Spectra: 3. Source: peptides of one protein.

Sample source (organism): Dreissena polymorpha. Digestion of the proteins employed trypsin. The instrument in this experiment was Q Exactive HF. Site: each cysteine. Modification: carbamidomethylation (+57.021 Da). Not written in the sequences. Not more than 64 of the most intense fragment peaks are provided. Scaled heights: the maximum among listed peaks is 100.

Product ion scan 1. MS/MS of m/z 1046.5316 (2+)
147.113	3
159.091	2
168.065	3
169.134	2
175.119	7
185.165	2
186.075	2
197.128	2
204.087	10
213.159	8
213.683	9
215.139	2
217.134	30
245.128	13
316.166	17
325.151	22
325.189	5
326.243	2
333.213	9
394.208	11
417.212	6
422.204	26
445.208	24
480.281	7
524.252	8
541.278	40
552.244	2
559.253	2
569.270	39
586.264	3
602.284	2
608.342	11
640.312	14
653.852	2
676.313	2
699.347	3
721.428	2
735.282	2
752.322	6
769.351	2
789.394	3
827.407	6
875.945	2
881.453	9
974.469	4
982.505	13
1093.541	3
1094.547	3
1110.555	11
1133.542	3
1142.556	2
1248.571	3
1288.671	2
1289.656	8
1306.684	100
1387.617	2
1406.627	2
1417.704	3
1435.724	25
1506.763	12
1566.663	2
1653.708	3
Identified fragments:
147.11	y1
333.21	y3
480.28	y4
608.34	y5
721.43	y6
881.45	y7
1306.68	y11
653.85	y11++
1435.72	y12
1506.76	y13
875.95	y15++
982.51	b9
1110.56	b10
1288.67	y11-H2O
1289.66	y11-NH3
1417.70	y12-H2O
325.15	b3-NH3
422.20	b4-NH3
569.27	b5-NH3
640.31	b6-NH3
769.35	b7-NH3
1093.54	b10-NH3
169.13	internal PV-CO
197.13	internal PV
217.13	internal PF-CO
245.13	internal PF
316.17	internal PFA
325.19	internal PVQ
445.21	internal PFAE
586.26	internal PVQTC
699.35	internal PVQTCI
1094.55	b10-NH3 isotope
Candidate: QVNPFAEPVQTCIQFSVK
Confidence: firm

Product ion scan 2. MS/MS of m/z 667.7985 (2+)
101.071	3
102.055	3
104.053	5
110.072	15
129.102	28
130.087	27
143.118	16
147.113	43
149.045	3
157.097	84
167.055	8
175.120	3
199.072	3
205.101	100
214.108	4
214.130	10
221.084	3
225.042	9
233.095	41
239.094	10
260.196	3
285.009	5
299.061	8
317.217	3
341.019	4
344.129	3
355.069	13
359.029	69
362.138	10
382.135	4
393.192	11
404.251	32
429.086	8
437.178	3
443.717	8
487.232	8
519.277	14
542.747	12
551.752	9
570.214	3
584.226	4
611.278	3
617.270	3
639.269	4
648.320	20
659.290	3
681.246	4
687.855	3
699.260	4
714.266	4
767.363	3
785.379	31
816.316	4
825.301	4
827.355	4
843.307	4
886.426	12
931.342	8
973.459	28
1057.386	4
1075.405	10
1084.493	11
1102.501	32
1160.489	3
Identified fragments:
147.11	y1
260.20	y2
317.22	y3
404.25	y4
519.28	y5
648.32	y6
785.38	y7
393.19	y7++
886.43	y8
443.72	y8++
973.46	y9
487.23	y9++
1102.50	y10
551.75	y10++
617.27	y11++
233.10	b2
362.14	b3
816.32	b7
931.34	b8
1075.41	b10
129.10	y1-H2O
130.09	y1-NH3
767.36	y7-H2O
1084.49	y10-H2O
542.75	y10-H2O++
344.13	b3-H2O
1057.39	b10-H2O
205.10	a2
659.29	parent-NH3++
382.14	internal HED
102.06	Imm-E
104.05	Imm-M
110.07	Imm-H
Candidate: TMESTHEDSGIK
Confidence: firm

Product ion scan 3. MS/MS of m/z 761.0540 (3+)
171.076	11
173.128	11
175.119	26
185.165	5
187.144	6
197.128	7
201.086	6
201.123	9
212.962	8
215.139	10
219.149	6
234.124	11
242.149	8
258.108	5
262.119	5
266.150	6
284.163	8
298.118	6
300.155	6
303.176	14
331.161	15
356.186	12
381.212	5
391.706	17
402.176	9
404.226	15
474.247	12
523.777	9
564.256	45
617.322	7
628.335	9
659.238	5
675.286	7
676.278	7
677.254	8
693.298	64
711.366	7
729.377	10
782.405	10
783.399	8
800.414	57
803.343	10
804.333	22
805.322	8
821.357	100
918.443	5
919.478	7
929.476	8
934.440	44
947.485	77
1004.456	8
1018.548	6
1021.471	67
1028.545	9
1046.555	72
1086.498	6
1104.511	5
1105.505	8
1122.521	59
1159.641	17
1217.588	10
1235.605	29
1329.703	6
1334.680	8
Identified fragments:
175.12	y1
303.18	y2
404.23	y3
564.26	y4
693.30	y5
821.36	y6
934.44	y7
1021.47	y8
1122.52	y9
1235.61	y10
1334.68	y11
331.16	b3
628.34	b6
729.38	b7
800.41	b8
947.49	b9
474.25	b9++
1046.56	b10
523.78	b10++
1159.64	b11
675.29	y5-H2O
676.28	y5-NH3
803.34	y6-H2O
804.33	y6-NH3
402.18	y6-H2O++
1004.46	y8-NH3
1104.51	y9-H2O
1217.59	y10-H2O
711.37	b7-H2O
356.19	b7-H2O++
782.41	b8-H2O
391.71	b8-H2O++
929.48	b9-H2O
1028.55	b10-H2O
1329.70	b13-H2O
173.13	internal SL-CO
187.14	internal LT-CO
197.13	internal LT-H2O
201.12	internal SL
215.14	internal LT
242.15	internal LQ
258.11	internal QE
Candidate: KSDPSLTAFVLTSLQECTQR
Confidence: firm

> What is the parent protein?
NTR domain-containing protein (DPMN_187031, A0A9D4DN93).